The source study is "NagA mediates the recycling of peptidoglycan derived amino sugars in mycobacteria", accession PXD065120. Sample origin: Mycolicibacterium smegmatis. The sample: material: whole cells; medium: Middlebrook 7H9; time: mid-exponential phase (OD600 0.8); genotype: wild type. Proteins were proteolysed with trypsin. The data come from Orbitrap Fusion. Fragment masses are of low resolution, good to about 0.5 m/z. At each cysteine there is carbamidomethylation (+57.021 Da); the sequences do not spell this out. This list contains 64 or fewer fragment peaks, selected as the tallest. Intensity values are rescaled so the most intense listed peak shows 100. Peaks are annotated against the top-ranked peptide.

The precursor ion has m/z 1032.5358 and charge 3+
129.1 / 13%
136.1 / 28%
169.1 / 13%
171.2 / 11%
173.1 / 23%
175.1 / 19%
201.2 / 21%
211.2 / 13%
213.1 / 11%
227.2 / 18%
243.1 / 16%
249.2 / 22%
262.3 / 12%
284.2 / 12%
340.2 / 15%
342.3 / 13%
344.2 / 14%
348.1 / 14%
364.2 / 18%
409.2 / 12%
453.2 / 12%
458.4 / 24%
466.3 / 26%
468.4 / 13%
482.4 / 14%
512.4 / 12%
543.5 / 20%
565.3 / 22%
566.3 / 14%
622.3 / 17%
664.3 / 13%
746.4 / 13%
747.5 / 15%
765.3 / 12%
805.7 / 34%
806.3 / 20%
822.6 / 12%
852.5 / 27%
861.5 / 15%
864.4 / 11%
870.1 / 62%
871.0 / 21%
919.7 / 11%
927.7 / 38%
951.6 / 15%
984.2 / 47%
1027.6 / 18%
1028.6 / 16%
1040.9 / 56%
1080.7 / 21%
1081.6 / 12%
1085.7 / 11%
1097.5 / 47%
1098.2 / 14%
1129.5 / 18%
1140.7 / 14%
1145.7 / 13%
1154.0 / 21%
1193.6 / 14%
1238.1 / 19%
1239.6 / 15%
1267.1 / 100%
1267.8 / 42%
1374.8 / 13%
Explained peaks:
| m/z | ion |
|---|---|
| 175.1 | y(1) +R |
| 458.4 | y(4) +LVA |
| 1085.7 | y(10) |
| 543.5 | y(10)(2+) |
| 805.7 | y(16)(2+) |
| 870.1 | y(17)(2+) +E |
| 927.7 | y(18)(2+) +D |
| 984.2 | y(19)(2+) +L |
| 1040.9 | y(20)(2+) +L |
| 1097.5 | y(21)(2+) +L |
| 1154.0 | y(22)(2+) +L |
| 1267.1 | y(24)(2+) +PE |
| 1374.8 | y(26)(2+) +TD |
| 201.2 | b(2) +SL |
| 348.1 | b(3) +M[Oxidation] |
| 1129.5 | b(10) |
| 173.1 | a(2) or y(3)(2+) |
Candidates:
* SLM[Oxidation]TDPELLLLDEPAAGLDLGGREDLVAR, probability 99%
Modifications: oxidation on M3; Monoisotopic mass: 3094.5856 Da; Precursor error: -0.0 ppm; Intensity explained: 43%; Bond coverage: 13 of 28; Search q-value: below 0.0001; Order taken from the database: S1-L2, T4-D5, P6-E7, P14-D19, L20-D25, L26-A28